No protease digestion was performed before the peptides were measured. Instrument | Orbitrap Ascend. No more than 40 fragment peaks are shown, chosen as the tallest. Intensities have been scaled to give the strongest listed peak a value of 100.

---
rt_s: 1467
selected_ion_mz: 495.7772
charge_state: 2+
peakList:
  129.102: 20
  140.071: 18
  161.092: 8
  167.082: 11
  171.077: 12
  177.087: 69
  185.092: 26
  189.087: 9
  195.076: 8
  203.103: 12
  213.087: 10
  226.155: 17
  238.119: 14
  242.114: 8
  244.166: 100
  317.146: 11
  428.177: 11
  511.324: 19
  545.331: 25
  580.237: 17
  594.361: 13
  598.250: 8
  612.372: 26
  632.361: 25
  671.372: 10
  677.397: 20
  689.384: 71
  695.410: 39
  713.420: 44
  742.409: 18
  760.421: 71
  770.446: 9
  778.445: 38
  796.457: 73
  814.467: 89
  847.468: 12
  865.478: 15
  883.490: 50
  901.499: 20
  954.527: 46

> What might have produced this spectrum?
KPATLTTTSA [very high, 99%]

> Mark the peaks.
  177.087 y2
  226.155 b2
  511.324 b5
  612.372 b6
  713.420 b7
  814.467 b8
  901.499 b9
  594.361 b6-18
  695.410 b7-18
  796.457 b8-18
  883.490 b9-18
  161.092 internal-TS-28
  171.077 internal-TS-18
  185.092 internal-TT-18
  189.087 internal-TS
  203.103 internal-TT
Probably co-isolated: ETAGSTSIPK, 2+, precursor 495.76. Ions: y2 244.166, y5 545.331, y6 632.361, y7 689.384, y8 760.421